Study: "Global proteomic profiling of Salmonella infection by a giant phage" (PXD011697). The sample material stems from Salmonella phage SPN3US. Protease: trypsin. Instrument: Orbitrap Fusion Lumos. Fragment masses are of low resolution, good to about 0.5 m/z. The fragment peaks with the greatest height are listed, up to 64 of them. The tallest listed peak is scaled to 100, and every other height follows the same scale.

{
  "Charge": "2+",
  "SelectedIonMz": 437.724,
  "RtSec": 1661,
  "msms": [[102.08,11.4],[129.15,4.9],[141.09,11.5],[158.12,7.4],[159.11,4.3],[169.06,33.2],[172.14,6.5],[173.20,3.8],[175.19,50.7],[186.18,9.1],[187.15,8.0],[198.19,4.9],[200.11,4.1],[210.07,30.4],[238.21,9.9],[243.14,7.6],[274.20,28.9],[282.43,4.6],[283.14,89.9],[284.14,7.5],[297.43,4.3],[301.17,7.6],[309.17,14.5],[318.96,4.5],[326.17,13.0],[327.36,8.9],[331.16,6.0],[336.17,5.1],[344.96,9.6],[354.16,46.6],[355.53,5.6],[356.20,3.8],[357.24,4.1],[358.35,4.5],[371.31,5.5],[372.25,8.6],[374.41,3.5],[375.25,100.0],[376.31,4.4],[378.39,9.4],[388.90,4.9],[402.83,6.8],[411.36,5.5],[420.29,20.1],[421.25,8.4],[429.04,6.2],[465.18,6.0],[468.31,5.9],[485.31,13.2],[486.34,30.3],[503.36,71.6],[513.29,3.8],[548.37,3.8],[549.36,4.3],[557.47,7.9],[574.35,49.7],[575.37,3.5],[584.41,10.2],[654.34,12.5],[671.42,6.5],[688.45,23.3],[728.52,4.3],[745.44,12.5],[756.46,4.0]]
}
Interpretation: EGNAQTVR (0.99)
Modifications: none; Cleavages seen: 7 of 7; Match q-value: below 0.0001; Measured neutral mass: 873.433 Da; Residues whose order the peaks leave open: none
Peak annotations: y1 at 175.19, y2 at 274.20, y3 at 375.25, y4 at 503.36, y5 at 574.35, y6 at 688.45, y6 2+ at 344.96, y7 at 745.44, b2 at 187.15, b3 at 301.17, b4 at 372.25, y1-NH3 at 158.12, y3-H2O at 357.24, y4-H2O at 485.31, y4-NH3 at 486.34, y6-NH3 at 671.42, b2-H2O at 169.06, b3-H2O at 283.14, b4-H2O at 354.16, a1 at 102.08, y3 isotope at 376.31, y5 isotope at 575.37